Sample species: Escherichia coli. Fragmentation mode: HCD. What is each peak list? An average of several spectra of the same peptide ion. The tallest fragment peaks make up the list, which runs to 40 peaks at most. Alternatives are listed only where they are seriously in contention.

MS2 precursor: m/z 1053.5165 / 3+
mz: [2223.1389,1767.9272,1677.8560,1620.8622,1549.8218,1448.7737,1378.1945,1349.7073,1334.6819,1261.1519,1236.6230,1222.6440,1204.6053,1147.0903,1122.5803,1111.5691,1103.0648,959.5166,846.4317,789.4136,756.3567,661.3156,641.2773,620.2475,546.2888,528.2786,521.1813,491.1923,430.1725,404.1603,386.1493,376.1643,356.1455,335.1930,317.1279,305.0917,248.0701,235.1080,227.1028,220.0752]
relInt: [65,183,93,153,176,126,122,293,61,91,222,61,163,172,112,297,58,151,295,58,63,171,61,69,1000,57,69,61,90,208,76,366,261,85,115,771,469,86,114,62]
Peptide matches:
- SC[Carbamidomethyl]GVSFLDAPEEVFATVLNYLGKDPNSTK | 99%
Mods: carbamidomethylation on C2
Calculated mass: 3157.5278 Da
Share of listed intensity explained: 93%
From protein: Putrescine-binding periplasmic protein PotF (potF, P31133)
Stretches of unproven order: S1-C2, P10-V13, P25-N26, S27-K29
Assignments: 546.29 = y5; 305.09 = b3; 248.07 = b2; 376.16 = a4; 1111.57 = y20++; 846.43 = y8; 1349.71 = y12; 356.15 = internal-PEE; 1236.62 = y11; 404.16 = b4; 1767.93 = y16; 1549.82 = y14; 1147.09 = y21++; 661.32 = y6; 1204.61 = y22++; 1620.86 = y15; 959.52 = y9; 1448.77 = y13; 1378.19 = y25++; 317.13 = internal-C[Carbamidomethyl]GV; 227.10 = internal-PE; 1122.58 = y10; 1261.15 = y23++; 235.11 = internal-SF; 335.19 = y3; 386.15 = b4-H2O; 620.25 = b6-H2O; 220.08 = a2; 491.19 = b5; 1334.68 = y24++; 1103.06 = y20-NH3++; 789.41 = y7; 528.28 = y5-H2O